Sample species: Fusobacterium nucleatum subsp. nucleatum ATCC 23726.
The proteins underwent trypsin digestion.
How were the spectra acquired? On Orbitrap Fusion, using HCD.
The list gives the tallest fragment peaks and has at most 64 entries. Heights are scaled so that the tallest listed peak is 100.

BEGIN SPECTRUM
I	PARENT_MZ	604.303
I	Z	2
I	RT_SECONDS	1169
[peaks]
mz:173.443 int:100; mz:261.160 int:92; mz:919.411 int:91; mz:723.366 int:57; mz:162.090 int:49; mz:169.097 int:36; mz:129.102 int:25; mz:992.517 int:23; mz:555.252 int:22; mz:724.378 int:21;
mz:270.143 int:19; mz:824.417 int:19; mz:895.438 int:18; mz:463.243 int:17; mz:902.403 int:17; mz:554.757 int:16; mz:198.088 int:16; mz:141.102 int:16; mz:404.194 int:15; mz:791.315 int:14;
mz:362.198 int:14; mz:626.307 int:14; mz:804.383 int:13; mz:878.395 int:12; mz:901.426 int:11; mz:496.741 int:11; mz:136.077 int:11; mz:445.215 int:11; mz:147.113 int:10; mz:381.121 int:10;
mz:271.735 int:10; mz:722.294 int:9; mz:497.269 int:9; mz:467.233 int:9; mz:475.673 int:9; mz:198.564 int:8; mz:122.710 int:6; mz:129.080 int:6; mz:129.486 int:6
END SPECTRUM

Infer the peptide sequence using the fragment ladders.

Given a precursor m/z of 604.303 and a charge of 2+, the neutral mass equals 1206.591 Da.

Beginning at water plus a proton (19.018), read the y ions from the C-terminus:
y1 147.113: +128.095 = K
y2 261.160: +114.047 = N
y3 362.198: +101.038 = T
y4 463.243: +101.045 = T
y5 626.307: +163.064 = Y
y6 723.366: +97.059 = P
y7 824.417: +101.051 = T
y8 895.438: +71.021 = A
Step from the final y ion to the whole peptide (MH+): 312.16 = a stretch that the mass alone does not identify

So far the sequence reads (312.16 Da)ATPYTTNK, with masses in place of the unread parts.

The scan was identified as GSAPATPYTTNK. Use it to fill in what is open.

312.16 = GSAP (calculated 312.143)
The whole peptide comes to 1206.588 Da, against 1206.591 measured.

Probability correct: 99%
Annotated peaks:
ion	m/z
y1	147.113
y2	261.160
y3	362.198
y4	463.243
y5	626.307
y6	723.366
y7	824.417
y8	895.438
y9	992.517
y1-H2O	129.102
y7-NH3^2	404.194
b3-H2O	198.088
b6-H2O	467.233
int(PAT)	270.143
Y immonium	136.077